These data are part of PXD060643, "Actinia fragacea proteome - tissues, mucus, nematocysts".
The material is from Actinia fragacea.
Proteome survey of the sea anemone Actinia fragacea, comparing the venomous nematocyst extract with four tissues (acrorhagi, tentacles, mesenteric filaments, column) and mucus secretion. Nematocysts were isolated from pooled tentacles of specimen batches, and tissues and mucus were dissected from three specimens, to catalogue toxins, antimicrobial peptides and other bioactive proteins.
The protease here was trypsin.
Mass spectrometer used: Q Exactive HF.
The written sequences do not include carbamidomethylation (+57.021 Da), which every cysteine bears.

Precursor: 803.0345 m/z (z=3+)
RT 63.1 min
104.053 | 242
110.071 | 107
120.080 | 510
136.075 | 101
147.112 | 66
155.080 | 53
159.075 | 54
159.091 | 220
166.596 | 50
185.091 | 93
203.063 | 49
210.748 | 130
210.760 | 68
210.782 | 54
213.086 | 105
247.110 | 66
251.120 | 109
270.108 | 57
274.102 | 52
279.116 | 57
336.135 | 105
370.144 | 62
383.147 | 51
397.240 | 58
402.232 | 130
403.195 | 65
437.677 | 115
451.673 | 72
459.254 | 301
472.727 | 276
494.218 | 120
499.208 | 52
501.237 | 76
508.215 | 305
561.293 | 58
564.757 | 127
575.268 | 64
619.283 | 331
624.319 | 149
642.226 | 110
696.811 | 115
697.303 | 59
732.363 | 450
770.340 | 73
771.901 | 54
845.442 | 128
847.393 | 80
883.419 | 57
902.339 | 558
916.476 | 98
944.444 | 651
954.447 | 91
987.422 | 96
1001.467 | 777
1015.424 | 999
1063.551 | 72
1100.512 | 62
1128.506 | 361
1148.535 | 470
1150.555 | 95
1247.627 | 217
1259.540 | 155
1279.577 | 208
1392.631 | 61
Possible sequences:
* NMHGDSPYLIMFGPDICGPGTK	high
Modifications: only the fixed ones; Formula: C105H159N27O32S3; Backbone bonds with an ion: 15 of 21; Source protein: Calreticulin (LOC116307343, A0A6P8J0L6); Position in protein: 120-141; Order taken from the database: N1-H3, G4-S6, P19-T21
Fragment annotation: {"immonium M": 104.053, "immonium H": 110.071, "immonium F": 120.080, "immonium Y": 136.075, "y1": 147.112, "internal GP": 155.080, "internal GT": 159.075, "internal SP": 185.091, "internal DS": 203.063, "internal PD": 213.086, "internal MF-CO": 251.120, "internal GPD": 270.108, "internal MF": 279.116, "internal MFG": 336.135, "b7^2": 370.144, "b3": 383.147, "y4": 402.232, "b8^2": 451.673, "y5": 459.254, "y9^2": 472.727, "b9-H2O^2": 499.208, "y10^2": 501.237, "b9^2": 508.215, "b10^2": 564.757, "y6": 619.283, "b6": 642.226, "y7": 732.363, "y8": 847.393, "b8": 902.339, "y9": 944.444, "a9": 987.422, "y10": 1001.467, "b9": 1015.424, "a10": 1100.512, "b10": 1128.506, "y11": 1148.535, "b11": 1259.540, "y12": 1279.577}